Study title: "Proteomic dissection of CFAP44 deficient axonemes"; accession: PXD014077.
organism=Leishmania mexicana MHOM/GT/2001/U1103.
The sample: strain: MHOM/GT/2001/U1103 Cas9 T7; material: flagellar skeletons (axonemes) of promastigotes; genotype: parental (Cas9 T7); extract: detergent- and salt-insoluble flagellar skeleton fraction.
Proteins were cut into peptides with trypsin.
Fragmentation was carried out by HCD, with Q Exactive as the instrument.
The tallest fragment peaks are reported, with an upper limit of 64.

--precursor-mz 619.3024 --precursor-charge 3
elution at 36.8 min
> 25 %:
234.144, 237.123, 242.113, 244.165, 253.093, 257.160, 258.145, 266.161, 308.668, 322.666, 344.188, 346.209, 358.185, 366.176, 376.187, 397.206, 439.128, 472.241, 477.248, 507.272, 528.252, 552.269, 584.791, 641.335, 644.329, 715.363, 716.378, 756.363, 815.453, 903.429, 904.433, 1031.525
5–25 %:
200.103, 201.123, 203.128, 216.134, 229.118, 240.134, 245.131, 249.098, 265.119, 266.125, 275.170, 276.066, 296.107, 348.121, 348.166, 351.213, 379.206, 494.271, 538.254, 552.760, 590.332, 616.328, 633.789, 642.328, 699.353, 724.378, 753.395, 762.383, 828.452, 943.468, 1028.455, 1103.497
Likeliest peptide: AGLHQHAIDC(cam)YIMAQK - 0.99
PTMs: carbamidomethylation on C10 | Molecular formula: C80H126N24O23S2 | Calculated mass: 1854.8869 Da | Matched intensity: 33% | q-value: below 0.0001 | Protein's organism: Leishmania mexicana | Order not fixed by the main ion series: A1-H4, Q15-K16
Annotation: 275.170 [y2], 346.209 [y3], 477.248 [y4], 590.332 [y5], 753.395 [y6], 1028.455 [y8], 379.206 [b4], 507.272 [b5], 644.329 [b6], 322.666 [b6^2], 715.363 [b7], 358.185 [b7^2], 828.452 [b8], 943.468 [b9], 472.241 [b9^2], 1103.497 [b10], 633.789 [b11^2], 257.160 [y2-18], 258.145 [y2-17], 245.131 [b5-18^2], 351.213 [a4], 616.328 [a6], 439.128 [internal-DC(cam)Y]